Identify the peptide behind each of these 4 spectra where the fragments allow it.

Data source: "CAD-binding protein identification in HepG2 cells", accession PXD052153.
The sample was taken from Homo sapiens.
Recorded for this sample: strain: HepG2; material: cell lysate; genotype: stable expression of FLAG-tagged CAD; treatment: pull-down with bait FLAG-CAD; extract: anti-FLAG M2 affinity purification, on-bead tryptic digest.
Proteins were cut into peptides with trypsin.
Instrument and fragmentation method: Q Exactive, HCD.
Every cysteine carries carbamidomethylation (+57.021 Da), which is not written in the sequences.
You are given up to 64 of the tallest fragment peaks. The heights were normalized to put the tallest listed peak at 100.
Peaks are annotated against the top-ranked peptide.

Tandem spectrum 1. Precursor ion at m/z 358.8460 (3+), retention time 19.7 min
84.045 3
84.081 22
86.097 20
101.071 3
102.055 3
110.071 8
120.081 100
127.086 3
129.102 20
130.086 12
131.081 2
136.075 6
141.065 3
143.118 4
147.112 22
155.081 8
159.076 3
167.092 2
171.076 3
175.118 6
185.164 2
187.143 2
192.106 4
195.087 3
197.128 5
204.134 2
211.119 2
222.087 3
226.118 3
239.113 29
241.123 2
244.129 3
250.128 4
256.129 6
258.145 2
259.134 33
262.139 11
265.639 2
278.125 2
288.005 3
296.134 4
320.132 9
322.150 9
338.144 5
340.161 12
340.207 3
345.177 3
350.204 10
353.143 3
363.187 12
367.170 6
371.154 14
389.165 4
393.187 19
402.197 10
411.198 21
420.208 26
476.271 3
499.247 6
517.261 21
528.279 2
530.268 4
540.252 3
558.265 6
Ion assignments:
m/z 147.112: y1
m/z 262.139: y2
m/z 363.187: y3
m/z 420.208: y4
m/z 517.261: y5
m/z 259.134: y5^2+
m/z 239.113: b2
m/z 340.161: b3
m/z 411.198: b4
m/z 558.265: b5
m/z 129.102: y1-H2O
m/z 130.086: y1-NH3
m/z 244.129: y2-H2O
m/z 345.177: y3-H2O
m/z 402.197: y4-H2O
m/z 499.247: y5-H2O
m/z 250.128: y5-H2O^2+
m/z 322.150: b3-H2O
m/z 393.187: b4-H2O
m/z 540.252: b5-H2O
m/z 211.119: a2
m/z 530.268: a5
m/z 127.086: internal-PG-CO
m/z 131.081: internal-GT-CO
m/z 141.065: internal-GT-H2O
m/z 155.081: internal-PG
m/z 159.076: internal-GT
m/z 256.129: internal-PGT
m/z 371.154: internal-PGTD
m/z 84.081: Imm-K-NH3
m/z 110.071: Imm-H
m/z 120.081: Imm-F
Best match: THTAFPGTDK - 99%
Modifications: none
Matched intensity: 77%
Cleavages seen: 8 of 9
Observed mass: 1073.516 Da

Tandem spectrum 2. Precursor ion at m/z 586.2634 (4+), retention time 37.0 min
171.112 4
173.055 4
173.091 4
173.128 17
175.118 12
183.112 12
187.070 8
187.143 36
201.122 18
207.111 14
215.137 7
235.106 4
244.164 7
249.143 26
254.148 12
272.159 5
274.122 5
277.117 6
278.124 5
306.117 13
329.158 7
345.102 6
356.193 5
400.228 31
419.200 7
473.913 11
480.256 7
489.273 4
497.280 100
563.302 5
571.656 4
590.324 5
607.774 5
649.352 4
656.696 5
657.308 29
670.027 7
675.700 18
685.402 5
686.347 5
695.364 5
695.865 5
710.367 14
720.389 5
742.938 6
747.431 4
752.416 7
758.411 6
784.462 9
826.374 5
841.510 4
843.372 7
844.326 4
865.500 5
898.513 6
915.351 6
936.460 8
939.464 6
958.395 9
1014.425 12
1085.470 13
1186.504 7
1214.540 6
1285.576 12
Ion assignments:
m/z 175.118: y1
m/z 400.228: y3
m/z 497.280: y4
m/z 249.143: y4^2+
m/z 657.308: y5
m/z 329.158: y5^2+
m/z 843.372: y7
m/z 958.395: y8
m/z 201.122: b2
m/z 272.159: b3
m/z 1214.540: b10
m/z 607.774: b10^2+
m/z 1285.576: b11
m/z 480.256: y4-NH3
m/z 183.112: b2-H2O
m/z 254.148: b3-H2O
m/z 173.128: a2
m/z 244.164: a3
m/z 171.112: internal-AV
m/z 173.055: internal-DG
m/z 173.091: internal-TA
m/z 187.070: internal-GE
m/z 277.117: internal-FE
Best match: VTAVDWHFEEAVDGECPPQR - 99%
Modifications: only the fixed ones
Matched intensity: 53%
Cleavages seen: 10 of 19
Observed mass: 2341.024 Da

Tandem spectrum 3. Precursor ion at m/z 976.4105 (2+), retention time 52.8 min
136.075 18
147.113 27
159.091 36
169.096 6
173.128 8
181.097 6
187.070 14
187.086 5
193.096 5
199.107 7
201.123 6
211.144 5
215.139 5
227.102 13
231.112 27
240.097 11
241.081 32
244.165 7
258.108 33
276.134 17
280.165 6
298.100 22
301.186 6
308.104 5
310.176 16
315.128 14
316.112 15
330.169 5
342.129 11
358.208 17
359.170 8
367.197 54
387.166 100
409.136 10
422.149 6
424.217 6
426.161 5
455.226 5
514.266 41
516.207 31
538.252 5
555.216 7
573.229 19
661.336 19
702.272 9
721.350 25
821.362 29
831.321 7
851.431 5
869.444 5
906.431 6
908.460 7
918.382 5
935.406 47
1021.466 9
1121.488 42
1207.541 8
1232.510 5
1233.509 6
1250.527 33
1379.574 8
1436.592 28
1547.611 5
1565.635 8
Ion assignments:
m/z 147.113: y1
m/z 310.176: y2
m/z 367.197: y3
m/z 514.266: y4
m/z 661.336: y5
m/z 821.362: y6
m/z 935.406: y7
m/z 1121.488: y8
m/z 1250.527: y9
m/z 1379.574: y10
m/z 1436.592: y11
m/z 1565.635: y12
m/z 387.166: b3
m/z 516.207: b4
m/z 573.229: b5
m/z 702.272: b6
m/z 831.321: b7
m/z 918.382: y7-NH3
m/z 1232.510: y9-H2O
m/z 1233.509: y9-NH3
m/z 1547.611: y12-H2O
m/z 555.216: b5-H2O
m/z 231.112: a2
m/z 359.170: a3
m/z 187.070: internal-EG
m/z 240.097: internal-QE-H2O
m/z 258.108: internal-QE
m/z 276.134: internal-FQ
m/z 308.104: internal-CF
m/z 315.128: internal-QEG
m/z 316.112: internal-EGE
m/z 422.149: internal-NCF
m/z 136.075: Imm-Y
m/z 159.091: Imm-W
Best match: (pyro)-QFQEGEEWNCFFGYK - 99%
Modifications: cyclisation to pyroglutamate on the N-terminus
Matched intensity: 73%
Cleavages seen: 12 of 14
Observed mass: 1950.806 Da

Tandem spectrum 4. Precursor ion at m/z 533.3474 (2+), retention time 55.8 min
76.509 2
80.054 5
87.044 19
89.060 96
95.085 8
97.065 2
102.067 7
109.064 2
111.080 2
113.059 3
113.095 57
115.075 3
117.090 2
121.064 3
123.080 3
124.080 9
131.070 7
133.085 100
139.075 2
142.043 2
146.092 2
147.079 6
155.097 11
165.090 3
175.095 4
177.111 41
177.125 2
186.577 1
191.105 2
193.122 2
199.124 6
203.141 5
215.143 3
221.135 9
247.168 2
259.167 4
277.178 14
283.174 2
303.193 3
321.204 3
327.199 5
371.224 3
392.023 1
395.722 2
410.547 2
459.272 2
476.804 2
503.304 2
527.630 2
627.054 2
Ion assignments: no assignments
Best match: not identified
Observed mass: 1064.680 Da